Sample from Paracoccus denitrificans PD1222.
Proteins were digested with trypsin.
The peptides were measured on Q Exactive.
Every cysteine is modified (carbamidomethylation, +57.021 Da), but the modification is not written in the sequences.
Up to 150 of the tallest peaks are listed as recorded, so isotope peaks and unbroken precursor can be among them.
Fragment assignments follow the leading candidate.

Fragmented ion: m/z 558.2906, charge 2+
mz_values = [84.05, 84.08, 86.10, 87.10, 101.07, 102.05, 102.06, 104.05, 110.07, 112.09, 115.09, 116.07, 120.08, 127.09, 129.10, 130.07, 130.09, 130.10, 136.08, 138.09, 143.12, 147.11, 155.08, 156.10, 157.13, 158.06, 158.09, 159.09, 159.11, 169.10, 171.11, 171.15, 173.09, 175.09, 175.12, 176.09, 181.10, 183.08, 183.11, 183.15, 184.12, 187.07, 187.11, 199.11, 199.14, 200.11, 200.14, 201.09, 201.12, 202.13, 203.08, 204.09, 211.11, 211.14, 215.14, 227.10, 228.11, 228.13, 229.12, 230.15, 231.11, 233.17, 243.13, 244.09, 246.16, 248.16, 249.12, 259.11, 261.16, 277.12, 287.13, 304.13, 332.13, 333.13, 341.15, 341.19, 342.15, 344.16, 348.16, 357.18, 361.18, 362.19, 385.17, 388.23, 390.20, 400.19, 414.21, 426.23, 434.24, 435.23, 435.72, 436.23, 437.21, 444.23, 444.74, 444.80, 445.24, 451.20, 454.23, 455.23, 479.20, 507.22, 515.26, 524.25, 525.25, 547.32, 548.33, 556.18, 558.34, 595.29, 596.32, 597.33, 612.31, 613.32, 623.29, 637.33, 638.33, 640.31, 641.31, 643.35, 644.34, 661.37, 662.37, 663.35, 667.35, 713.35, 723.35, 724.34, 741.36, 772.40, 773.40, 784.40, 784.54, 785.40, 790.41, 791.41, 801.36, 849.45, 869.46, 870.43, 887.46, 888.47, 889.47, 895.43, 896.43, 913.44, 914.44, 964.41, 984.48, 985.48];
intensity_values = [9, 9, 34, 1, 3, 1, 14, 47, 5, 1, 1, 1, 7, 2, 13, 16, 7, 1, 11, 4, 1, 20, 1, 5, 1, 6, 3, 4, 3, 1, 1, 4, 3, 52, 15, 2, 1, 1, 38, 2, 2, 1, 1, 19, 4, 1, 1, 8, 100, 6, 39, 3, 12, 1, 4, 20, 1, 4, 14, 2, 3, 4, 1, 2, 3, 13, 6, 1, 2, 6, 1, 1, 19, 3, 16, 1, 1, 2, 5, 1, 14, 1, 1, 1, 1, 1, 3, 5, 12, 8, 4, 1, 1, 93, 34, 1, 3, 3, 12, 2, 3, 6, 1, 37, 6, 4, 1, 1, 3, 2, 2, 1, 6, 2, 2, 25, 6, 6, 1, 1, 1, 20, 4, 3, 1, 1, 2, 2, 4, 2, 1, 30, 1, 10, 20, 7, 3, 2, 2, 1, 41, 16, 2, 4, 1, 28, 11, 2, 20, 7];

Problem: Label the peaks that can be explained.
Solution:
84.05,Imm-E-H2O
84.08,Imm-K-NH3
86.10,Imm-L/I
87.10,Imm-L/I M+1
102.06,a1+
129.10,y1-H2O+
130.09,y1-NH3+
147.11,y1+
159.09,Imm-W
201.12,a2+
202.13,a2+ M+1
211.11,b2-H2O+
229.12,b2+
230.15,y2-H2O+
248.16,y2+
341.15,int(PEN)
342.15,int(PEN) M+1
357.18,int(ENL)
414.21,int(NLW)
434.24,y3+
435.23,y7-H2O++
435.72,y7-NH3++
436.23,y7-NH3++ M+1
437.21,b4-H2O+
444.23,y7++
444.74,y7++ M+1
445.24,y7++ M+2
454.23,int(PENL)
455.23,int(PENL) M+1
515.26,int(NLWT)
547.32,y4+
640.31,int(PENLW)
641.31,int(PENLW) M+1
643.35,y5-H2O+
644.34,y5-NH3+
661.37,y5+
662.37,y5+ M+1
741.36,int(PENLWT)
772.40,y6-H2O+
773.40,y6-H2O+ M+1
790.41,y6+
791.41,y6+ M+1
869.46,y7-H2O+
870.43,y7-NH3+
887.46,y7+
888.47,y7+ M+1
889.47,y7+ M+2

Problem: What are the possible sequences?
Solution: EVPENLWTK
Est. probability: 0.99
Likely also present: MAEFIYGER, charge 2, m/z 558.26; its peaks: y1+ 175.12, b2+ 203.08, b3+ 332.13, y3+ 361.18, b4+ 479.20, y4+ 524.25, y5+ 637.33, y6+ 784.40, y7+ 913.44, y8+ 984.48